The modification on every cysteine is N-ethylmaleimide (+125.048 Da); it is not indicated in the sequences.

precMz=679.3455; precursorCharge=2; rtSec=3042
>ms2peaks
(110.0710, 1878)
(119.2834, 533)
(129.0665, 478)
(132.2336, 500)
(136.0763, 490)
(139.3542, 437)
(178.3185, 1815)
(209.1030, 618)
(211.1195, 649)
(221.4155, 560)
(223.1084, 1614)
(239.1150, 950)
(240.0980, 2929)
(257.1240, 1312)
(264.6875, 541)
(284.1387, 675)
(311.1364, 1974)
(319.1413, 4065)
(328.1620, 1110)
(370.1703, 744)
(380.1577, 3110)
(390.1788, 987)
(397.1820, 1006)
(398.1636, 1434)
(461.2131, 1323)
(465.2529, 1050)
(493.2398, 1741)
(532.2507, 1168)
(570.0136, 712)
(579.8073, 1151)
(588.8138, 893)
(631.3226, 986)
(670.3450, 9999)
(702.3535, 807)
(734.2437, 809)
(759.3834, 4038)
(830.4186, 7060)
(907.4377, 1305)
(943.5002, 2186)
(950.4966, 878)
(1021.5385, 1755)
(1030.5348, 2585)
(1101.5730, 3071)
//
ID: QQASIAGAVAAAHY 0.99
Modifications: none; Elemental formula: C59H92N18O19; Theoretical neutral mass: 1356.6786 Da; Matched intensity: 77%; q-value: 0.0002; Neutral mass: 1356.676 Da; Termini: one end was not made by the enzyme; Order not shown by the fragments: none
Peaks accounted for:
precursor-H2O++	670.3450
y9	830.4186
y2	319.1413
y8	759.3834
y12	1101.5730
b2-NH3	240.0980
y11	1030.5348
y10	943.5002
b3-NH3	311.1364
imm. H	110.0710
b12-H2O	1021.5385
b4-NH3	398.1636
y4	461.2131
b2	257.1240
y5	532.2507
b13-H2O++	579.8073
b3	328.1620
b4-H2O	397.1820
y3	390.1788
y6	631.3226
b2-H2O	239.1150
b13++	588.8138
b11-H2O	950.4966
y7	702.3535
int(AH)	209.1030
imm. Y	136.0763
int(AG)	129.0665

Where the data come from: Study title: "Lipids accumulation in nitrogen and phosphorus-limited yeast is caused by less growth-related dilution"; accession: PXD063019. Organisms in this study: Yarrowia lipolytica and Rhodotorula toruloides. Protease: trypsin. For these spectra the fragmentation method was HCD.